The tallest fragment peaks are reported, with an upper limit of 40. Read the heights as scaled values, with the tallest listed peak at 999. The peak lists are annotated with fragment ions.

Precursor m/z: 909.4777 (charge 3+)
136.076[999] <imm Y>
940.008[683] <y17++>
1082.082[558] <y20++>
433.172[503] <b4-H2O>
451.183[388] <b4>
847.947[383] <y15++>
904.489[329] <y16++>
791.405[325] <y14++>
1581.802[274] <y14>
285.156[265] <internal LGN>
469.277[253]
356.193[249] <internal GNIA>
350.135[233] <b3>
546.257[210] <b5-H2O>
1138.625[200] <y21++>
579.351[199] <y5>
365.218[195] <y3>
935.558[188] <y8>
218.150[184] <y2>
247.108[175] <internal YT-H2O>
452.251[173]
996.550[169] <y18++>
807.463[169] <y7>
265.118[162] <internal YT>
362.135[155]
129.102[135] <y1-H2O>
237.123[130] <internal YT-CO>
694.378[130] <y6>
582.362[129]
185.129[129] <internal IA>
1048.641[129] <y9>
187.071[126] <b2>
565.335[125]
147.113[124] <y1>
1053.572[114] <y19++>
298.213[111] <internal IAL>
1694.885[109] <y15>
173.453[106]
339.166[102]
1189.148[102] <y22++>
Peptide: ADYTLGNIALLSDTDDIKLDTLFAK - 0.99
Formula: C122H196N28O42; Precursor error: +1.9 ppm; Bond coverage: 18 of 24; Taxon: Sulfurospirillum multivorans; Measured neutral mass: 2725.411 Da; Order taken from the database: A1-D2, S12-D16, T21-L22

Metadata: Organisms in this study: Sulfurospirillum multivorans and Sulfurospirillum cavolei NBRC 109482. Cells lysed by bead mill; crude extract run briefly into SDS gel, band excised, reduced, alkylated, trypsin digested, ZipTip desalted; nano-LC C18 90 min gradient, Orbitrap Fusion DDA with HCD. Conditions of this sample: material: cells; extract: crude extract, short SDS gel cleanup. The peptides come from proteins digested with trypsin. For these measurements the instrument was Orbitrap Fusion and fragmentation was done by HCD.